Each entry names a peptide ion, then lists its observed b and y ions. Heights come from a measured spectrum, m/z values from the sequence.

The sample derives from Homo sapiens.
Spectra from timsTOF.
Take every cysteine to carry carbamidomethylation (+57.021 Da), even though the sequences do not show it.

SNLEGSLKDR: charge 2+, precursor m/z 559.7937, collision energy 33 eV
315.166 43 b3
418.241 40 y3
444.209 28 b4
501.230 31 b5
531.325 41 y4
618.357 50 y5
675.378 60 y6
804.421 100 y7
917.505 34 y8

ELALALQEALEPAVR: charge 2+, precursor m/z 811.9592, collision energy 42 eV
243.134 19 b2
314.171 46 b3
427.255 35 b4
442.277 48 y4
498.292 74 b5
571.320 26 y5
611.376 29 b6
684.404 18 y6
739.435 12 b7
755.441 100 y7
868.477 8 b8
884.484 64 y8
939.515 19 b9
1012.542 56 y9
1052.599 12 b10
1125.626 30 y10
1196.663 25 y11
1380.785 9 y13

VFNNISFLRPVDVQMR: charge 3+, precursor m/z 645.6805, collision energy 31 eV
361.187 41 b3
475.230 27 b4
500.771 9 y8 2+
533.286 40 y4
557.313 66 y9 2+
588.314 19 b5
630.848 31 y10 2+
674.364 100 y11 2+
730.906 38 y12 2+
787.927 45 y13 2+
815.441 42 b14 2+
844.435 28 y7
844.949 48 y14 2+
918.483 35 y15 2+

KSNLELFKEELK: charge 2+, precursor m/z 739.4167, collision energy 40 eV
260.197 53 y2
518.282 53 y4
572.304 24 b5
646.377 72 y5
685.388 39 b6
793.445 51 y6
832.456 48 b7
906.529 100 y7
960.551 56 b8
1035.572 47 y8
1089.594 38 b9
1148.656 97 y9
1218.636 68 b10
1262.699 39 y10
1349.731 19 y11

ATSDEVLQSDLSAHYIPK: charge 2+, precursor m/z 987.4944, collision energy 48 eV
244.166 100 y2
357.250 72 y3
375.151 92 b4
504.194 90 b5
520.313 91 y4
603.262 10 b6
657.372 100 y5
716.346 93 b7
728.409 47 y6
815.441 76 y7
844.405 46 b8
928.525 40 y8
931.437 26 b9
1130.584 40 y10
1258.643 94 y11
1371.727 38 y12
1617.739 11 b15

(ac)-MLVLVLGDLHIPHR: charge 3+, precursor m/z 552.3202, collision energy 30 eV
386.211 85 b3
409.231 89 y3
522.315 100 y4
598.363 63 b5
684.909 66 y12 2+
887.485 21 y7
944.506 30 y8

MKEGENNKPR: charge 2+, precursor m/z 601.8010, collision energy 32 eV
260.143 91 b2
272.172 79 y2
389.185 55 b3
514.310 35 y4
628.353 59 y5
757.395 50 y6
803.335 48 b7
814.417 73 y7
943.459 100 y8

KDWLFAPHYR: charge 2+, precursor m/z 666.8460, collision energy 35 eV
430.208 31 b3
475.241 14 y3
543.293 16 b4
572.294 66 y4
643.331 56 y5
690.361 15 b5
761.398 28 b6
790.399 100 y6
903.484 31 y7
995.510 22 b8
1089.563 16 y8
1158.573 9 b9
1204.590 5 y9

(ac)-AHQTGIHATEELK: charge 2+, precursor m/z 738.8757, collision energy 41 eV
251.114 100 b2
260.197 37 y2
379.172 66 b3
389.239 41 y3
480.220 59 b4
518.282 58 y4
537.242 69 b5
619.330 44 y5
650.326 37 b6
690.367 15 y6
787.385 69 b7
827.426 46 y7
858.422 31 b8
940.510 7 y8
959.469 37 b9
997.531 56 y9
1088.512 43 b10
1098.579 61 y10
1217.555 22 b11
1226.638 6 y11
1330.639 6 b12